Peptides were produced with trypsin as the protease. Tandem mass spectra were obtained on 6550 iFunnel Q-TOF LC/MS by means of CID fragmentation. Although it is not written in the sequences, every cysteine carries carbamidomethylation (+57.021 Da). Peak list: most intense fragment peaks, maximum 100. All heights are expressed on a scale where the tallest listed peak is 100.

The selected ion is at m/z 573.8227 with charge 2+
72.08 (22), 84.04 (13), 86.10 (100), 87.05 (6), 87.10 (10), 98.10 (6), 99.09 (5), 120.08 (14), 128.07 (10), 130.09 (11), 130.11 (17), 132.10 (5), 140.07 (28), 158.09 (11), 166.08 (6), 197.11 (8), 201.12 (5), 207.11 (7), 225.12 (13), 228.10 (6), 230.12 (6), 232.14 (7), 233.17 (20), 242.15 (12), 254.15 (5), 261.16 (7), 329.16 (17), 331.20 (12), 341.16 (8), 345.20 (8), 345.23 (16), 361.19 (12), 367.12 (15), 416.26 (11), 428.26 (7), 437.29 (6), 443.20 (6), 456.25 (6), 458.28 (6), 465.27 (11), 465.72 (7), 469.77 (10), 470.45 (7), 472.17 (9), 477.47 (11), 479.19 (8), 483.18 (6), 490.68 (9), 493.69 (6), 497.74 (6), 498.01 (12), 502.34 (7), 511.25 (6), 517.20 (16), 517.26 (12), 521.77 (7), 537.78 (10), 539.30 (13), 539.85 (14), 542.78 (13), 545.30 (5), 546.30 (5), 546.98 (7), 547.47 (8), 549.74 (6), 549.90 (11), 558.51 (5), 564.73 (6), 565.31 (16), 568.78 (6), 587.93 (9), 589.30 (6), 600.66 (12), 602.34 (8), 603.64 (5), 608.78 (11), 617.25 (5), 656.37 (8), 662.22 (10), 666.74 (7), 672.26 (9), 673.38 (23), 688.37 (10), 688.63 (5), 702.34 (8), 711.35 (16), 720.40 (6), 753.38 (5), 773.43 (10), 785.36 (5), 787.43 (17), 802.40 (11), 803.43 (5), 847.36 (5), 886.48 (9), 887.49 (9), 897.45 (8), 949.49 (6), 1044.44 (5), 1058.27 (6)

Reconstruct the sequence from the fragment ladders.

The 2+ precursor ion, m/z 573.8227, has neutral mass 1145.631 Da.

y fragments, read from the C-terminus, starting with one water and one proton (19.018):
y2 232.14: +213.12 = a gap (could be G + R, or N + V, in either order)
y3 345.23: +113.09 = L/I
y4 416.26: +71.03 = A
y5 602.34: +186.08 = W
y6 673.38: +71.04 = A
y7 787.43: +114.05 = N
y8 886.48: +99.05 = V
From the last y ion to the intact peptide (MH+): 260.16 = a gap (could be F + L/I, in either order)

From a start of one proton (1.007), the b ions read from the N-terminal end:
b2 261.16: +260.15 = a gap (could be F + L/I, in either order)
b 545.30: +284.14 = a gap (could be F + H, or Q + R, in either order)

Result: (260.15 Da)VNAWAL(213.12 Da), incomplete where a mass is shown. Read L as L or I.

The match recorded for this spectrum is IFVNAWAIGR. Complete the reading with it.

IF weighs 260.152, for the gap of 260.15.
GR weighs 213.123, for the gap of 213.12.
Its calculated mass is 1145.635 Da, and the precursor gives 1145.631.

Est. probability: 99%
Explained peaks:
72.08	immonium V
86.10	immonium L/I
87.10	immonium L/I isotope
120.08	immonium F
158.09	y1-NH3
232.14	y2
233.17	a2
261.16	b2
329.16	AWA internal
345.23	y3
361.19	FVN internal
416.26	y4
545.30	b5
565.31	precursor-NH3++
602.34	y5
673.38	y6
787.43	y7
886.48	y8